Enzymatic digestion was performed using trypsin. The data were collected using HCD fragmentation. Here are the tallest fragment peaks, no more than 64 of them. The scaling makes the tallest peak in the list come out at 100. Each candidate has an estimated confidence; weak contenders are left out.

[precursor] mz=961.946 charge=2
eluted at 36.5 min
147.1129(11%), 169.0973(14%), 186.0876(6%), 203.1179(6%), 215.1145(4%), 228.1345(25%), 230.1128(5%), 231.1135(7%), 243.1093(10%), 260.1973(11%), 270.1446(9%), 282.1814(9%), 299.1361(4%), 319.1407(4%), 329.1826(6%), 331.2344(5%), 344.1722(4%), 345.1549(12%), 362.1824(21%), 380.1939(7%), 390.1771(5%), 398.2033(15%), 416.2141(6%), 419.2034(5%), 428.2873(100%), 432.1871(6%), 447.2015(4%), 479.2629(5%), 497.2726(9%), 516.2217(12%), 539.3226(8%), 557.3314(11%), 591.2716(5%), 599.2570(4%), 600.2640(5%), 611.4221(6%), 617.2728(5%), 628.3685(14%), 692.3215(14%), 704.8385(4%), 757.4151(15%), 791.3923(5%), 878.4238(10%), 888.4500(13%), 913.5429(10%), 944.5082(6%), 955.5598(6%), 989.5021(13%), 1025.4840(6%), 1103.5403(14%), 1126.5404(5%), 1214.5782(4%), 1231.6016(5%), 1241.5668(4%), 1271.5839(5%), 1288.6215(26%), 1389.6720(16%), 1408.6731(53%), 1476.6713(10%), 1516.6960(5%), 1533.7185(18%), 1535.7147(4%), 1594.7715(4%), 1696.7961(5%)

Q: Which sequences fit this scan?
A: GAGGFGSTGQNTMEAEPALK, fairly confident, 90%

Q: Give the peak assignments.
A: {"147.11": "y1", "260.20": "y2", "331.23": "y3", "428.29": "y4", "557.33": "y5", "628.37": "y6", "757.42": "y7", "888.45": "y8", "989.50": "y9", "1103.54": "y10", "1231.60": "y11", "1288.62": "y12", "1389.67": "y13", "1533.72": "y15", "186.09": "b3", "243.11": "b4", "390.18": "b5", "447.20": "b6", "539.32": "y5-H2O", "1214.58": "y11-NH3", "1271.58": "y12-NH3", "1516.70": "y15-NH3", "516.22": "b7-H2O", "617.27": "b8-H2O", "215.11": "a4", "362.18": "a5", "419.20": "a6", "169.10": "internal PA", "282.18": "internal PAL", "319.14": "internal GGFG"}
Looks chimeric with: VQTSVPANTFSVTGSADNK, 2+, precursor 961.98. Ions: b2 228.13, b3 329.18, b4 416.21, y6 591.27, y7 692.32, y8 791.39, y9 878.42, y11 1126.54, y14 1408.67, y16 1594.77